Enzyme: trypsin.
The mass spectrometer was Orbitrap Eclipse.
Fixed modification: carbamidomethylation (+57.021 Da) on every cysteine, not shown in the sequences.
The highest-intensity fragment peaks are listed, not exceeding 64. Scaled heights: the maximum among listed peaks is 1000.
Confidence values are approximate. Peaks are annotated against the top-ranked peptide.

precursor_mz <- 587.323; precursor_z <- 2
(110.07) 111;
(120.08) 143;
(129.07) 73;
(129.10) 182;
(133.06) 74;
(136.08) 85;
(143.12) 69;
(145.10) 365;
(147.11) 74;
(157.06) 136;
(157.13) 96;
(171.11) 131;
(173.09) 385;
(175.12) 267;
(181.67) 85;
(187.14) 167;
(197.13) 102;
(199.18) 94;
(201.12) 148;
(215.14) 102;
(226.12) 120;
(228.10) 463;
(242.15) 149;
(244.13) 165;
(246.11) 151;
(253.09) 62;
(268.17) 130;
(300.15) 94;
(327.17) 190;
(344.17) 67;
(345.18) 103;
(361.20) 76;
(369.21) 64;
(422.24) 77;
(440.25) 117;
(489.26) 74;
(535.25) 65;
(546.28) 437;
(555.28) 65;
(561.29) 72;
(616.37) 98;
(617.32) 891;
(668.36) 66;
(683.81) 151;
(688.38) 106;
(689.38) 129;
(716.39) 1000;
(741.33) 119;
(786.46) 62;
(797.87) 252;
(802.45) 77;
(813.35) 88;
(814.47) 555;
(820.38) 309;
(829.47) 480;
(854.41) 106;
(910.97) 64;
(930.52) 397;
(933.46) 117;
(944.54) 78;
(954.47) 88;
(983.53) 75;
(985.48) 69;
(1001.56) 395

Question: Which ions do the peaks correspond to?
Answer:
- 175.12: y1 +R
- 361.20: y2 +W
- 546.28: y4 +GQ
- 617.32: y5 +A
- 716.39: y6 +V
- 829.47: y7 +L
- 930.52: y8 +T
- 1001.56: y9 +A
- 173.09: b2 +TA
- 244.13: b3 +A
- 345.18: b4 +T
- 344.17: y2-NH3
- 226.12: b3-H2O
- 327.17: b4-H2O
- 440.25: b5-H2O
- 145.10: a2
- 129.07: internal AG
- 187.14: internal TL-CO
- 197.13: internal TL-H2O
- 215.14: internal TL

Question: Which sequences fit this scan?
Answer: TAATLVAGQWR 0.99
Probably mixed in: LGALGDLTDSGR (2+, m/z 587.81): b2 171.11, b3 242.15, y5 535.25, y8 820.38, y9 933.46